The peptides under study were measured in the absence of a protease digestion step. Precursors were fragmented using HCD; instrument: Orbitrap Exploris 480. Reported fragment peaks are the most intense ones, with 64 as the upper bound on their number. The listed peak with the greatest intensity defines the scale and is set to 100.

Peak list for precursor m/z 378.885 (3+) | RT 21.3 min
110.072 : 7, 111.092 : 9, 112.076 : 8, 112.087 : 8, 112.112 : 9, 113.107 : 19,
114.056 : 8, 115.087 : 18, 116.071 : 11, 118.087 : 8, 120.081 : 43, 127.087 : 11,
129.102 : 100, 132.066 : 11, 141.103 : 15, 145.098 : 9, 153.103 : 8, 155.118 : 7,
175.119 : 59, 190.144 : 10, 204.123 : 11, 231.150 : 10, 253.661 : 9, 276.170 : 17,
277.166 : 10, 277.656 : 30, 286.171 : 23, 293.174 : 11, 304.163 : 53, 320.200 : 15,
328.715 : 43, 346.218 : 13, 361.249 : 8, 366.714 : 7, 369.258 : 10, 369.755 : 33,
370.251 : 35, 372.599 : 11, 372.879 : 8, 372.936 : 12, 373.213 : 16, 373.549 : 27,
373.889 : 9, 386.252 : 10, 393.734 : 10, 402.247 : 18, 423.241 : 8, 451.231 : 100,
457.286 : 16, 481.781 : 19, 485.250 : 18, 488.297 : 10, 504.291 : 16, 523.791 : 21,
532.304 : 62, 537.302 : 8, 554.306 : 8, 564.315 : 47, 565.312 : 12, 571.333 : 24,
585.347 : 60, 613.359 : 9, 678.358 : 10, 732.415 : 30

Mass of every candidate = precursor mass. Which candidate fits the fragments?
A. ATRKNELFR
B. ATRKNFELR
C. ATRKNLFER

Choice C, ATRKNLFER.

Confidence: 99%
Peak labels: immonium R-NH3 112.09, immonium F 120.08, a2 145.10, y1 175.12, b5-H2O(2+) 277.17, b5-NH3(2+) 277.66, b5(2+) 286.17, y2 304.16, p-H2O(3+) 372.88, p-NH3(3+) 373.21, int(TRK) 386.25, y3 451.23, b4 457.29, y7(2+) 481.78, y8-NH3(2+) 523.79, y8(2+) 532.30, b5-NH3 554.31, y4 564.32, b5 571.33, y5 678.36